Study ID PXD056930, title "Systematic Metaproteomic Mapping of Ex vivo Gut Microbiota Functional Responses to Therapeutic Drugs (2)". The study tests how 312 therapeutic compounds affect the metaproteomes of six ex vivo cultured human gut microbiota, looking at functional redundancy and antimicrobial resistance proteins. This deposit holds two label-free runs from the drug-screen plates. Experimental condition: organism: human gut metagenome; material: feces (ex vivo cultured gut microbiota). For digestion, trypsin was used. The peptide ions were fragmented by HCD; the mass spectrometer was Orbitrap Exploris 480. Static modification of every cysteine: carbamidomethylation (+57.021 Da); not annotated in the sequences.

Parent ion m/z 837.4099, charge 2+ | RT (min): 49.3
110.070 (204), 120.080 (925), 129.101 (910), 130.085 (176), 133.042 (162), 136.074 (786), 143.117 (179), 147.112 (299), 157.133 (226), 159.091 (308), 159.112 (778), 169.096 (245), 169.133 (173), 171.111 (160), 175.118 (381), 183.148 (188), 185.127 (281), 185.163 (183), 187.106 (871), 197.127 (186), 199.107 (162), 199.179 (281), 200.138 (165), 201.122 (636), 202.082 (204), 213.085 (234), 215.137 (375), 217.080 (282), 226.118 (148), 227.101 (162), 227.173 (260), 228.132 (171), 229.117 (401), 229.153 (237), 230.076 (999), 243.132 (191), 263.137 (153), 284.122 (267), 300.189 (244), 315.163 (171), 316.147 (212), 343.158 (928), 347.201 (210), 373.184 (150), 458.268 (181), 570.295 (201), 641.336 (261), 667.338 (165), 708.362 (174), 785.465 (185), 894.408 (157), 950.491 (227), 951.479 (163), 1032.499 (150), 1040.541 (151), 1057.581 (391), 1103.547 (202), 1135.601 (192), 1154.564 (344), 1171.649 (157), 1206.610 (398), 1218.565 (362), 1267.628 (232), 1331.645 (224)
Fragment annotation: b2 (230.076), b3 (343.158), y1-18 (129.101), immonium Y (136.074), y10 (1218.565), y10-64 (1154.564), y1 (147.112), y5 (641.336), y11 (1331.645), a2 (202.082), y9 (1103.547), y4 (570.295), y1-17 (130.085), a3 (315.163), y8 (1032.499)
Top hit: NDLLDADYLAYM(+15.99)LK
How sure: confident, 99%
Not ruled out: none
Modified residues: oxidation on M12; Formula: C75H116N16O25S; Calculated monoisotopic mass: 1672.8018 Da